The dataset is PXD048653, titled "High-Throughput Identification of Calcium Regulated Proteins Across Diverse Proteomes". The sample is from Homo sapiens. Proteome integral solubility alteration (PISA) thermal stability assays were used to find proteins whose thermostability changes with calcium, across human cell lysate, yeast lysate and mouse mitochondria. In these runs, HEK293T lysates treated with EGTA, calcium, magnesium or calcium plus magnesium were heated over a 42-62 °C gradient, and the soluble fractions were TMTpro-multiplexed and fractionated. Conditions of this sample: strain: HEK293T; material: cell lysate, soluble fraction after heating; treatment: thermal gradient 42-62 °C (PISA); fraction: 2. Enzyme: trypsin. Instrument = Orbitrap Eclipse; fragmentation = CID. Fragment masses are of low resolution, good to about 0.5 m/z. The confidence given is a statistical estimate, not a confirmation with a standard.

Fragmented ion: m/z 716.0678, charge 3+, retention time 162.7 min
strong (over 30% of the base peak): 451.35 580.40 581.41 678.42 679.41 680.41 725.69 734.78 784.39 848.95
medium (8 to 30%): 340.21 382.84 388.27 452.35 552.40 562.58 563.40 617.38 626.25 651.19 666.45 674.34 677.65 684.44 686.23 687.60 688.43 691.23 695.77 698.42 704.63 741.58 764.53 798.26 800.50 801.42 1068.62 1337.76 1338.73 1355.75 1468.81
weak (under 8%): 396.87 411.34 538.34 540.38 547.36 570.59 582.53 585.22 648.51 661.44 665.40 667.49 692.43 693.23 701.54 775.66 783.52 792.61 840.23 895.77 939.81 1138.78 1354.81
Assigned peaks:
mz,ion
451.35,y1 +K(+304.21)
580.40,y2 +E
679.41,y3 +V
340.21,y3(2+)
792.61,y4 +I
396.87,y4(2+)
540.38,y7(2+) +ADT
674.34,y10(2+) +PGL
686.23,b5
800.50,b6 +N
1138.78,b10
1354.81,b12 +DT
677.65,b12(2+)
734.78,b13(2+) +I
784.39,b14(2+) +V
563.40,y2-NH3
661.44,y3-H2O
783.52,b6-NH3
725.69,b13-H2O(2+)
452.35,y1+i
581.41,y2+i
680.41,y3+i
Interpretation: WLLLC(+57.02)NPGLADTIVEK(+304.21)
Probability: 99%
Precursor error: -0.6 ppm
Intensity explained: 54%
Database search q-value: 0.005
Stretches of unproven order: W1-C5, P7-L9, D11-T12